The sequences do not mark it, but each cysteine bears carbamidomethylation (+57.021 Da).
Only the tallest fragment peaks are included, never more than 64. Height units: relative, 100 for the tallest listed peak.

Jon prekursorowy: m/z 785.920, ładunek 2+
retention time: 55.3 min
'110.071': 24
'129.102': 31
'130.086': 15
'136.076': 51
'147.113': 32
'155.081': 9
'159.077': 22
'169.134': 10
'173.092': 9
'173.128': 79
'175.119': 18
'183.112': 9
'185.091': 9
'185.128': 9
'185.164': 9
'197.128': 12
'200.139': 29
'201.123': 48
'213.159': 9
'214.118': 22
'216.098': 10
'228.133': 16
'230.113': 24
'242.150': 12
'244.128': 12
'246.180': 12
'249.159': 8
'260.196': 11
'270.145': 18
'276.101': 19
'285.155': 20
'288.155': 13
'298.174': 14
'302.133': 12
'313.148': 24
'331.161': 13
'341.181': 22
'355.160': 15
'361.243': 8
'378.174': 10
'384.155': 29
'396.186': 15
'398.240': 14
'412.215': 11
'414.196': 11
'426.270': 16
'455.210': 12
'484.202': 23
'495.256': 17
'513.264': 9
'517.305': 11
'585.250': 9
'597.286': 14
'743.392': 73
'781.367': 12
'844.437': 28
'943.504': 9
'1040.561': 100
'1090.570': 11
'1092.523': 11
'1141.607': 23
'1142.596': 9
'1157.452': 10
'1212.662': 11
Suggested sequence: TVSAATPVTPEQEIK
Est. probability: 99%
Modifications: none
Calculated mass: 1569.8250 Da
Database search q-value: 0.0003
Identified fragments: 147.113: y1, 260.196: y2, 743.392: y6, 844.437: y7, 943.504: y8, 1040.561: y9, 1141.607: y10, 201.123: b2, 288.155: b3, 129.102: y1-H2O, 130.086: y1-NH3, 183.112: b2-H2O, 270.145: b3-H2O, 341.181: b4-H2O, 412.215: b5-H2O, 513.264: b6-H2O, 173.128: a2, 155.081: internal-AT-H2O, 159.077: internal-SA, 169.134: internal-PV-CO, 173.092: internal-AT, 197.128: internal-PV, 230.113: internal-SAA, 244.128: internal-AAT, 298.174: internal-TPV, 331.161: internal-SAAT, 355.160: internal-PEQ, 484.202: internal-PEQE, 597.286: internal-PEQEI

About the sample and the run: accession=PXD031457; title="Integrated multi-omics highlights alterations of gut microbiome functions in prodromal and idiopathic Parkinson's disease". Proteolysis: trypsin. Source instrument: Q Exactive HF.